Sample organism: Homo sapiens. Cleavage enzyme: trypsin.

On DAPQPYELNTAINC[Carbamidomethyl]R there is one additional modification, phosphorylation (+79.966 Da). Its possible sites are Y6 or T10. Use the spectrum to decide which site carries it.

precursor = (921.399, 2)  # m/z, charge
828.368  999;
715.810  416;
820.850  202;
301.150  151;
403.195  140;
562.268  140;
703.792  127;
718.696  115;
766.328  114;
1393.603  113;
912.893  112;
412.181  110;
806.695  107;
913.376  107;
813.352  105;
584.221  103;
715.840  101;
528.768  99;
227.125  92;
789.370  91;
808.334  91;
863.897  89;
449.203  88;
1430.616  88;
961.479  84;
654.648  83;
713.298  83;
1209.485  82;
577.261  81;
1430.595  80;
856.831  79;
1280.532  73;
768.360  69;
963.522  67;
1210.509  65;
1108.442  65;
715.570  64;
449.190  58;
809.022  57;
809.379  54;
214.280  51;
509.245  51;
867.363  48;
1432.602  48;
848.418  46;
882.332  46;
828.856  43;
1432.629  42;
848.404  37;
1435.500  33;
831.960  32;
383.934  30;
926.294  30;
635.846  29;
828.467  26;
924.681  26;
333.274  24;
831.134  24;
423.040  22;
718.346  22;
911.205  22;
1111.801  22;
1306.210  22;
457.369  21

So it is Y6: DAPQPY[Phospho]ELNTAINC[Carbamidomethyl]R. Evidence: y7 at 848.404, y8 at 961.479 and b9 at 1108.442. Fits Y6. Does not fit T10.

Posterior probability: 99%
Matched peaks:
y13(2+) 828.368
y11(2+) 715.810
y4 562.268
b12 1393.603
precursor-NH3(2+) 912.893
b4 412.181
internal PQPY[Phospho]EL 808.334
y14(2+) 863.897
y11 1430.616
y8 961.479
b10 1209.485
b11 1280.532
b9 1108.442
y3 449.190
b5 509.245
y7 848.404